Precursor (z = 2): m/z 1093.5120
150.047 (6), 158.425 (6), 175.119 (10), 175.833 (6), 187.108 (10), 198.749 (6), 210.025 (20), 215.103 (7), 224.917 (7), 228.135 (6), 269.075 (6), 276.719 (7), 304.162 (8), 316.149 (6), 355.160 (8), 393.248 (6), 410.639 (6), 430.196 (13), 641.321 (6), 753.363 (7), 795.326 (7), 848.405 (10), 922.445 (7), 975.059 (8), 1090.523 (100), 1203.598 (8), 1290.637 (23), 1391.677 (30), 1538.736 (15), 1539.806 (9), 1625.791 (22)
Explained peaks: {"175.12": "y1", "187.11": "a2", "215.10": "b2", "304.16": "y2", "316.15": "b3", "355.16": "b4-H2O", "430.20": "b5", "795.33": "b8", "922.45": "y7", "1090.52": "y9", "1203.60": "y10", "1290.64": "y11", "1391.68": "y12", "1538.74": "y13", "1625.79": "y14"}
Interpretation: DVTGGMSFTSLPATKEMEER 99%
Modifications: none; Molecular formula: C91H148N24O34S2; Calculated mass: 2185.0031 Da; Mass error: +2.9 ppm; Share of listed intensity explained: 69%; Backbone bonds with an ion: 12 of 19; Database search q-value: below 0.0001; Measured neutral mass: 2185.009 Da; Order taken from the database: D1-V2, P12-A13, T14-E18

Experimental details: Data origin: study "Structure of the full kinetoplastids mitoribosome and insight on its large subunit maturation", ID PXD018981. Organisms in this study: Leishmania tarentolae and Trypanosoma cruzi cruzi. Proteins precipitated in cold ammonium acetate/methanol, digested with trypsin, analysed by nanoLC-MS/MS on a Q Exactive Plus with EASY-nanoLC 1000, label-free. Digest: trypsin. Fragmentation was carried out by HCD.